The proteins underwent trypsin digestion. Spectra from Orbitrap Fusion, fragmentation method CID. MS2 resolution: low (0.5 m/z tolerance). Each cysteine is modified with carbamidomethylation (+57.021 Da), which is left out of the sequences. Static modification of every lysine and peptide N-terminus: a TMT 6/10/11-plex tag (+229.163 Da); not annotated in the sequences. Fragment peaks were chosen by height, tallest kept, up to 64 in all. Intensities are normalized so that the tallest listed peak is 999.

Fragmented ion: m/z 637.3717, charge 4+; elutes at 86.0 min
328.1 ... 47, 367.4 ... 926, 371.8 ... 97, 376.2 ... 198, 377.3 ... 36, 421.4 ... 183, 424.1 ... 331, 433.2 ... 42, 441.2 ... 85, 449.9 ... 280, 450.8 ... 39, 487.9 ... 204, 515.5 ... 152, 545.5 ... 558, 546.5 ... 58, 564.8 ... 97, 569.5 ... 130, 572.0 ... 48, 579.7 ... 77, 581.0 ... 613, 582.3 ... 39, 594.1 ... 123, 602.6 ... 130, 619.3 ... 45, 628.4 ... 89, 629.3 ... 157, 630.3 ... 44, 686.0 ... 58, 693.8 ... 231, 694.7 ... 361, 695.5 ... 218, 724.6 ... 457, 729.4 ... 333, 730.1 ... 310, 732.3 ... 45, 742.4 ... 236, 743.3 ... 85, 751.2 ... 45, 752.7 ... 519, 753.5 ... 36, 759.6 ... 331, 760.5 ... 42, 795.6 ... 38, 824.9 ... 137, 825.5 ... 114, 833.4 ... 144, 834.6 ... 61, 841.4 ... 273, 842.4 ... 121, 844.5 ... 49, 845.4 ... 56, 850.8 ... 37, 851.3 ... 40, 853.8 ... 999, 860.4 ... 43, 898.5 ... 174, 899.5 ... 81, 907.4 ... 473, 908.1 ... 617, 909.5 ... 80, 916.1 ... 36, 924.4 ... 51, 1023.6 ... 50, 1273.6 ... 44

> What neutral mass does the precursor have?
2545.458 Da = 4 × (m/z − 1.00728).

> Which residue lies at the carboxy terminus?
Lysine, i.e. K.

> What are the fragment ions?
376.2 = y1 +K, 367.4 = y2^2 +K, 424.1 = y3^2 +I, 487.9 = y4^2 +Q, 545.5 = y5^2 +D, 581.0 = y6^2 +A, 759.6 = y9^2 +EDL, 824.9 = y10^2 +M, 853.8 = y11^2 +G, 569.5 = y11^3, 602.6 = y12^3 +V, 629.3 = b5, 742.4 = b6 +L, 371.8 = b6^2, 841.4 = b7 +V, 421.4 = b7^2, 898.5 = b8 +G, 449.9 = b8^2, 515.5 = b9^2 +M, 579.7 = b10^2 +E, 1273.6 = b11 +D, 693.8 = b12^2 +L, 729.4 = b13^2 +A, 907.4 = b16^2 +DQI, 844.5 = y11-H2O^2, 377.3 = y1 13C, 630.3 = b5 13C, 743.3 = b6 13C, 842.4 = b7 13C, 899.5 = b8 13C

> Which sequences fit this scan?
AAGAELVGMEDLADQIKK (0.99)

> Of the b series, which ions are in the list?
b5, b6, b7, b8, b9, b10, b11, b12, b13 and b16.